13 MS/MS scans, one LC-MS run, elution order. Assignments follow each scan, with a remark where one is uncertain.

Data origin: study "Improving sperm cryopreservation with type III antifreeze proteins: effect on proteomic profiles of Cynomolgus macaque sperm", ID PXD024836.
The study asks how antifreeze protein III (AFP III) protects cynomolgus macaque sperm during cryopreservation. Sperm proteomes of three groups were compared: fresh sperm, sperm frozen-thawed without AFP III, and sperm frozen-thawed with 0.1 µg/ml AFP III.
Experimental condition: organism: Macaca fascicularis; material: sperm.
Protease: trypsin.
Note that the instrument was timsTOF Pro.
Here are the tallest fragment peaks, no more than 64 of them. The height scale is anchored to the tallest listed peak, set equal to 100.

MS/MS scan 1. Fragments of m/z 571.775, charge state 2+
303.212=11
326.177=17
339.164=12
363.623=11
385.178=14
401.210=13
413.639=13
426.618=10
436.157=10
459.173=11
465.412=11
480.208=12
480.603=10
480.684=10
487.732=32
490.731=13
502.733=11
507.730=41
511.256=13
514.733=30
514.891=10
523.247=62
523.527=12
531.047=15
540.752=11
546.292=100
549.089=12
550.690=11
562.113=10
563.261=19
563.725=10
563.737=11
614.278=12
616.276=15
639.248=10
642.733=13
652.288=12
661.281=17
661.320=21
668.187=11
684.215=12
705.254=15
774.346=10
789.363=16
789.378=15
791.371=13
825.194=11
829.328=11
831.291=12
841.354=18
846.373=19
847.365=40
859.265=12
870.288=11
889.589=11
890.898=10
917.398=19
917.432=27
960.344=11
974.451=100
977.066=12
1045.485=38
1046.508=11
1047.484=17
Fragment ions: 303.212 [y2]; 385.178 [int AGQQ]; 401.210 [y3-NH3]; 487.732 [y8²⁺]; 514.733 [y9-NH3²⁺]; 523.247 [y9²⁺]; 546.292 [y4]; 563.261 [parent-NH3²⁺]; 661.320 [y5]; 789.378 [y6]; 917.432 [y7]; 974.451 [y8]; 1045.485 [y9]
Matches: {"PAGQQDQDRK": "99%"}
Theoretical neutral mass: 1141.5476 Da; Share of listed intensity explained: 41%; Specificity: one end was not made by the enzyme; Order not fixed by the main ion series: Q7-D8, R9-K10

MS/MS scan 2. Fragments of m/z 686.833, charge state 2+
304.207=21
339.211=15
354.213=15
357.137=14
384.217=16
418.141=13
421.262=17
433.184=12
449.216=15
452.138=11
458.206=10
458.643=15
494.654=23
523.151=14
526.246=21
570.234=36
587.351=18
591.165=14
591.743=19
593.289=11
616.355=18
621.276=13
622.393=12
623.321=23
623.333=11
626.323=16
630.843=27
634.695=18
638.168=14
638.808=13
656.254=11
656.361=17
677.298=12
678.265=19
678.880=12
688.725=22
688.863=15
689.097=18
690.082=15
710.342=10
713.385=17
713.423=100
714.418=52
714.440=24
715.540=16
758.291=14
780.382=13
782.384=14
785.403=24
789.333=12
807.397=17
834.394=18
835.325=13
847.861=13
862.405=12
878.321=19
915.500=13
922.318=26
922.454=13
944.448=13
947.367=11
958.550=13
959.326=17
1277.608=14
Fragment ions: 449.216 [y4]; 623.321 [b6]; 807.397 [y8]; 944.448 [y9]
Matches: {"VLSEHGFGPITTD": "60%"}

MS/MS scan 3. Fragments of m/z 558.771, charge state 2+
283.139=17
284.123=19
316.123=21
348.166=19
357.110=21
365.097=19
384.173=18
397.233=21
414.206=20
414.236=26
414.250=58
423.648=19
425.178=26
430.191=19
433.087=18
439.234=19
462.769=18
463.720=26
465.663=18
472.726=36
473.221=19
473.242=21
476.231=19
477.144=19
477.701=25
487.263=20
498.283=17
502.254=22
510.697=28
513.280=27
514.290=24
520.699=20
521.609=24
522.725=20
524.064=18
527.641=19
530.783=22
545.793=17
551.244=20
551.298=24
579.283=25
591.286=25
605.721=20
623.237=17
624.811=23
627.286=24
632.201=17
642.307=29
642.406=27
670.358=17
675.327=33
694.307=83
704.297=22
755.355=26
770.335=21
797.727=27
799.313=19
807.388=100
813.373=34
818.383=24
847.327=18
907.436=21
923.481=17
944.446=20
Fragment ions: 463.720 [y7-H2O²⁺]; 472.726 [y7²⁺]; 579.283 [y4]; 694.307 [y5]; 807.388 [y6]; 813.373 [b7]; 944.446 [y7]
Matches: {"TAHLDQFER": "99%"}
Theoretical neutral mass: 1115.5360 Da; Share of listed intensity explained: 20%; Specificity: one end was not made by the enzyme; Order not fixed by the main ion series: T1-A2, Q6-F7, E8-R9

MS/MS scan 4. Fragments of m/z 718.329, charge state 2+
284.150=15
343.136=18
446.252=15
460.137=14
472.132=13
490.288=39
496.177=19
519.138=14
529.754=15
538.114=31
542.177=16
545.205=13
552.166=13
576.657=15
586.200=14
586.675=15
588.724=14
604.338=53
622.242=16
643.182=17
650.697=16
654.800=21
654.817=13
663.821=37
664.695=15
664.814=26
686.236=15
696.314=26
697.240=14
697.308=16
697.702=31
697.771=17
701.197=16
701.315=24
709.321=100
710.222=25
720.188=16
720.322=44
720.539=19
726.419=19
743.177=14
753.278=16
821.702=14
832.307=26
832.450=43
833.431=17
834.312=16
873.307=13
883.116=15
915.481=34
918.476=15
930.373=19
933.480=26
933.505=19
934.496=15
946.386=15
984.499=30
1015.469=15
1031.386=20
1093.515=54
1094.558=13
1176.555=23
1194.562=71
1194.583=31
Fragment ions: none made
Matches: unidentified

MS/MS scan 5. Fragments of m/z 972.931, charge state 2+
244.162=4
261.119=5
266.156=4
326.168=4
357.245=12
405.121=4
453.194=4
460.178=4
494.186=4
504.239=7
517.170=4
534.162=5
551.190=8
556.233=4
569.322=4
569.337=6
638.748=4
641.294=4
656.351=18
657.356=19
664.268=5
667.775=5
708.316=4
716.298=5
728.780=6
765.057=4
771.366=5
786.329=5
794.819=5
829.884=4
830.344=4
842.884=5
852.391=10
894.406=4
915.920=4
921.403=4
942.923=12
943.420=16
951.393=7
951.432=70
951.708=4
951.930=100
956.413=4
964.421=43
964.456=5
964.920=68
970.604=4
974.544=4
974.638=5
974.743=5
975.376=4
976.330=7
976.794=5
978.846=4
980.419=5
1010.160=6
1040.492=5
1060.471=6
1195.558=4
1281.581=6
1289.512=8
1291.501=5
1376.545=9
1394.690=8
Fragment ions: 244.162 [y2]; 326.168 [int PDL]; 357.245 [y3]; 534.162 [b4-NH3]; 551.190 [b4]; 569.322 [y5]; 641.294 [y11²⁺]; 656.351 [y6]; 664.268 [b5]; 728.780 [b12-NH3²⁺]; 771.366 [y7]; 794.819 [b13²⁺]; 842.884 [y14-NH3²⁺]; 915.920 [y15²⁺]; 964.421 [parent-NH3²⁺]; 964.920 [parent-NH3²⁺ M+1]; 1040.492 [y9-NH3]; 1281.581 [y11]; 1289.512 [b10]; 1376.545 [b11]; 1394.690 [y12]
Matches: {"NEC[+57.0215]FLSHK[+43.0058]DDSPDLPK": "30%"}

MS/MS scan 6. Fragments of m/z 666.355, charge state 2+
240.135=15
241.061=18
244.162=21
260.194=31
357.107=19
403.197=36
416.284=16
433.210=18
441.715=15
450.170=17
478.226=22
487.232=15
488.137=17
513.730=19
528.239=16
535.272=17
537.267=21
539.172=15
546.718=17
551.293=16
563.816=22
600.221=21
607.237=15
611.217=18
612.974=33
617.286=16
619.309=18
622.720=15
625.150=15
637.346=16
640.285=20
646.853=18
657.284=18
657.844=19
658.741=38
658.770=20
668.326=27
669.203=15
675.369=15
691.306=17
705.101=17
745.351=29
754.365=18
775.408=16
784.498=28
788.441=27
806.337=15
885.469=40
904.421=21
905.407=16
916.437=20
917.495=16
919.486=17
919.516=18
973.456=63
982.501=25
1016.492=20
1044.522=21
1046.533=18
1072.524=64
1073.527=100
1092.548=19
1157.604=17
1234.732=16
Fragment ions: none made
Matches: not identified

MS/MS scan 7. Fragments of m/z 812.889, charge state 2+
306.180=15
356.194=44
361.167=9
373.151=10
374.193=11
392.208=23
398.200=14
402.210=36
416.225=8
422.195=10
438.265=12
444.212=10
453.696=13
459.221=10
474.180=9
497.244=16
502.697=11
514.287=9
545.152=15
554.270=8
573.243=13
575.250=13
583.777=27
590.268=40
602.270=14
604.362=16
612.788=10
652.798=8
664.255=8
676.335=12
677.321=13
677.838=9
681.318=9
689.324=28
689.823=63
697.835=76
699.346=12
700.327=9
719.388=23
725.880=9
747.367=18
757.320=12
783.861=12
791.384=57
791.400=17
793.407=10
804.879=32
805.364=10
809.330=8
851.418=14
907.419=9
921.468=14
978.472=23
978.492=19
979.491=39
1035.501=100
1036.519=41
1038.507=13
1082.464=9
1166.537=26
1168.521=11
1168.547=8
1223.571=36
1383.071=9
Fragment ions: 374.193 [y4-H2O]; 392.208 [y4]; 402.210 [b3]; 453.696 [b9²⁺]; 459.221 [int MDLV]; 502.697 [b10-NH3²⁺]; 573.243 [b5-NH3]; 575.250 [y12-NH3²⁺]; 583.777 [y12²⁺]; 590.268 [b5]; 604.362 [y6]; 689.324 [y14-NH3²⁺]; 697.835 [y14²⁺]; 719.388 [y7]; 747.367 [y15²⁺]; 921.468 [y9]; 978.492 [y10]; 1035.501 [y11]; 1166.537 [y12]; 1223.571 [y13]
Matches: {"MVK[+43.0058]GMGGAMDLVSSAK": "85%"}
Theoretical neutral mass: 1623.7783 Da; Share of listed intensity explained: 44%; Order not fixed by the main ion series: A8-M9, L11-V12, S13-K16

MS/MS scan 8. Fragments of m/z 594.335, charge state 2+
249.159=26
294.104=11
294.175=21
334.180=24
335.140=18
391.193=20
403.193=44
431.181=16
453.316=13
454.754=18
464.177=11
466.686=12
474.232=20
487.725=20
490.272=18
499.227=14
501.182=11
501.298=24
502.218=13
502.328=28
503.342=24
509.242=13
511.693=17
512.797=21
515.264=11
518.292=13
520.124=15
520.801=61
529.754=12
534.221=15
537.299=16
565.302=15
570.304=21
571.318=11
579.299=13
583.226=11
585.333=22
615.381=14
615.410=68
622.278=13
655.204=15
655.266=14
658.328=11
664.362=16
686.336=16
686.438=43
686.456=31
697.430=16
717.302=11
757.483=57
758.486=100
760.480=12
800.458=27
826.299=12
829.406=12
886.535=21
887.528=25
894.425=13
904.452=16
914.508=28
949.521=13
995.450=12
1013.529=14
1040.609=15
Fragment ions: 403.193 [a4]; 431.181 [b4]; 474.232 [a5]; 502.218 [b5]; 502.328 [y4]; 520.801 [y10²⁺]; 585.333 [parent-H2O²⁺]; 615.410 [y5]; 686.336 [b7]; 686.456 [y6]; 757.483 [y7]; 886.535 [y8]; 1040.609 [y10]
Matches: {"FAT[-18.0106]EAAITILR": "85%"}
Theoretical neutral mass: 1186.6710 Da; Share of listed intensity explained: 31%; Order not fixed by the main ion series: A2-T3, T8-R11

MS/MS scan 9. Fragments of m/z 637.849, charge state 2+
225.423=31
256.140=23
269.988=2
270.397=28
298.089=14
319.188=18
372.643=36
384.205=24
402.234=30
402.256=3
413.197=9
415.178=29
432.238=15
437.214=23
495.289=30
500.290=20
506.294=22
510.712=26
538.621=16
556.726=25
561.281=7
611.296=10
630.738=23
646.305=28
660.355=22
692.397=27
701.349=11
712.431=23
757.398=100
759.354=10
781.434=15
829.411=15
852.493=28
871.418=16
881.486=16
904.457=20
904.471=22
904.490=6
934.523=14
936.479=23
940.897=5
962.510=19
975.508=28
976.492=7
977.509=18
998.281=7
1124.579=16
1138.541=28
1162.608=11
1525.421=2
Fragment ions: 415.178 [int EDVA]; 432.238 [y4]; 500.290 [b5-H2O]; 561.281 [y5]; 611.296 [int PVEDVA]; 660.355 [y6]; 757.398 [y7]; 904.471 [y8]; 975.508 [y9]
Matches: {"LSVAFPVEDVAK": "99%"}
Theoretical neutral mass: 1273.6918 Da; Share of listed intensity explained: 25%; Specificity: one end was not made by the enzyme; Order not fixed by the main ion series: L1-V3, D9-K12

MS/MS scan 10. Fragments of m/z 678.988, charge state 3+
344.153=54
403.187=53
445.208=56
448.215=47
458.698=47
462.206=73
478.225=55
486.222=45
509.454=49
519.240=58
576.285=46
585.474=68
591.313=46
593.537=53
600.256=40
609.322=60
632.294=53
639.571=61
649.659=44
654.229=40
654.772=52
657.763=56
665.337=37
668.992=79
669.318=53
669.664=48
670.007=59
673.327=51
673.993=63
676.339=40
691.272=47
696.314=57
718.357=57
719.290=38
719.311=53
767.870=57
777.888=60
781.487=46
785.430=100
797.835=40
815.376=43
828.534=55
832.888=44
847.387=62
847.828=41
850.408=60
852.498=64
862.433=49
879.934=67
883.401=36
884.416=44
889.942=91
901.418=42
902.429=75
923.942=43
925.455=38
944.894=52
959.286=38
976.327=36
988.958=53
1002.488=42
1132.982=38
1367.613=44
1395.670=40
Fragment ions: 445.208 [b9-H2O²⁺]; 478.225 [y4-H2O]; 591.313 [y5-H2O]; 600.256 [b6]; 609.322 [y5]; 632.294 [b12²⁺]; 673.327 [parent-NH3³⁺]; 718.357 [y12²⁺]; 719.311 [b7-H2O]; 832.888 [y14²⁺]; 850.408 [b8]; 883.401 [y7-H2O]; 901.418 [y7]; 923.942 [y16²⁺]
Matches: {"STS[-18.0106]LNDHLGQVEYIFSDK": "30%"}

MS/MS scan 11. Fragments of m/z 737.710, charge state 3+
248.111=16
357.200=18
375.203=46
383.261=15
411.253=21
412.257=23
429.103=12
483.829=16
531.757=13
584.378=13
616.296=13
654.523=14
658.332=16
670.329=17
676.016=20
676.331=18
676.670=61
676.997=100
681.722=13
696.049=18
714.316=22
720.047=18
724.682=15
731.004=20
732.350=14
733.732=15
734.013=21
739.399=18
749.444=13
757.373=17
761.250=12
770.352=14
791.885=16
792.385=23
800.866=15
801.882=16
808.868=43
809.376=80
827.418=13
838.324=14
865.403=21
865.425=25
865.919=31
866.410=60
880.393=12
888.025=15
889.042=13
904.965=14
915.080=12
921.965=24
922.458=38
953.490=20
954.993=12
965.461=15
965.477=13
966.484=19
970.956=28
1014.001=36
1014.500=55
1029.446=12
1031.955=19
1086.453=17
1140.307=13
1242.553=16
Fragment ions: 375.203 [y3]; 616.296 [y10²⁺]; 732.350 [b14²⁺]; 808.868 [y14²⁺]; 809.376 [y14²⁺ M+1]; 865.425 [y15²⁺]; 865.919 [y15²⁺ M+1]; 921.965 [y16²⁺]; 922.458 [y16²⁺ M+1]; 965.477 [y8]; 1014.001 [y18²⁺]; 1014.500 [y18²⁺ M+1]
Matches: {"AIPSIIGVNN[+0.9840]HEC[+57.0215]GFLLPMK": "50%", "AIPSIIGVN[+0.9840]NHEC[+57.0215]GFLLPMK": "35%"}

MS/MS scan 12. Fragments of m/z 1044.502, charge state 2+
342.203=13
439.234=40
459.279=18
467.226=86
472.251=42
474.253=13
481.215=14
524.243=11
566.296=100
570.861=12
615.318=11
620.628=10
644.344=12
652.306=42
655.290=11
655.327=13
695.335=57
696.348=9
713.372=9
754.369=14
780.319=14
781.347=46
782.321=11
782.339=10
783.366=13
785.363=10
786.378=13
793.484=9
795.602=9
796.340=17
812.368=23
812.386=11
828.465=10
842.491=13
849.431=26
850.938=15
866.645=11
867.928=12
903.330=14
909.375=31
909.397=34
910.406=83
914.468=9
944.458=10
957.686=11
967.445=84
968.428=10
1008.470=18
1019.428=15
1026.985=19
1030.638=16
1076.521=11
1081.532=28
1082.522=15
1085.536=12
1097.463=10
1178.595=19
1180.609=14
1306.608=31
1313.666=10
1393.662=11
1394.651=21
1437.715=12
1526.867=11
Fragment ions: 342.203 [int LVE]; 439.234 [a4]; 467.226 [b4]; 524.243 [y4]; 566.296 [b5]; 652.306 [y5]; 695.335 [b6]; 781.347 [y6]; 867.928 [y15²⁺]; 909.397 [y7]; 967.445 [b9]; 1008.470 [y8]; 1306.608 [y11]; 1393.662 [y12]
Matches: {"C[+39.9949]PLLVESQGLVQEQYEGR": "70%"}

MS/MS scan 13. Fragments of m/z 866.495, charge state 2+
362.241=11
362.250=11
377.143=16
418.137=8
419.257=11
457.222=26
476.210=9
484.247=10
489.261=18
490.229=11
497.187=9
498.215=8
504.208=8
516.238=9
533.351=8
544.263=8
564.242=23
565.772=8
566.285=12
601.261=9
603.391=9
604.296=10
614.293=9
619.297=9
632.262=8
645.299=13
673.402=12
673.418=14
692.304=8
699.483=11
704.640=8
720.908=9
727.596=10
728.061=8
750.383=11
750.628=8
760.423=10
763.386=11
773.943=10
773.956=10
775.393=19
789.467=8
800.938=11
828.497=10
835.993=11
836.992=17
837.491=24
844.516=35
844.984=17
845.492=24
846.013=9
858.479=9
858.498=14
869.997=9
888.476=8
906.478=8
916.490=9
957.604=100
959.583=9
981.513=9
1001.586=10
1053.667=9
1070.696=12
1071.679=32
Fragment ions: 377.143 [int NDF]; 476.210 [int VNDF]; 490.229 [int NDFI]; 498.215 [b5-NH3]; 673.418 [y7]; 775.393 [b7]; 844.516 [y8]; 888.476 [b8]; 957.604 [y9]; 1053.667 [y10-NH3]; 1070.696 [y10]
Matches: {"VSVNDFIIK[+43.0058]AAAVTLK": "40%"}